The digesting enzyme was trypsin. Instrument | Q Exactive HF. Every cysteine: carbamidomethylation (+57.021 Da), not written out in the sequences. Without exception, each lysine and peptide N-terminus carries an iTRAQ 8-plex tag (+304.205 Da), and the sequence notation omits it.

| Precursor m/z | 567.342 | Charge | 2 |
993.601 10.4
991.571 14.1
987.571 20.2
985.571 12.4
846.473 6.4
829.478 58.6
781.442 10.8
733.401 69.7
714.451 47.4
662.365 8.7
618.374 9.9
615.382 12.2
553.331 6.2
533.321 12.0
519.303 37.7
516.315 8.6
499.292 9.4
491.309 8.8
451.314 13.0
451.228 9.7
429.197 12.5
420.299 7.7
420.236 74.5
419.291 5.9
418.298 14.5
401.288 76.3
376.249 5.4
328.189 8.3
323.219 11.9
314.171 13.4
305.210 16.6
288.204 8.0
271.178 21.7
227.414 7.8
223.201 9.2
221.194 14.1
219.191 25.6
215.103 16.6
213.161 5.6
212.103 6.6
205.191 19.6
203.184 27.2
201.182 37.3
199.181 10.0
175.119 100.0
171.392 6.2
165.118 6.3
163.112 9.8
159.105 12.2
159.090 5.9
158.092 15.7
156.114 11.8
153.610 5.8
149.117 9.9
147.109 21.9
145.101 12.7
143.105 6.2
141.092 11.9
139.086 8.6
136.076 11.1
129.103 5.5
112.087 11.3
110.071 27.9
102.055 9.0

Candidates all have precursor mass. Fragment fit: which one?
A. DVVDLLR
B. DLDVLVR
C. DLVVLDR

Option A: DVVDLLR.

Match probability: 0.99
Ions assigned: y1 +R (175.119) | y2 +L (288.204) | y3 +L (401.288) | y4 +D (516.315) | y5 +V (615.382) | y6 +V (714.451) | b1 +D (420.236) | b2 +V (519.303) | b3 +V (618.374) | b4 +D (733.401) | b5 +L (846.473) | y1-NH3 (158.092) | y2-NH3 (271.178) | y4-NH3 (499.292) | a2 (491.309) | internal VD (215.103) | internal VVD (314.171) | internal VDL (328.189) | R-NH3 immonium (112.087) | tag ion (305.210)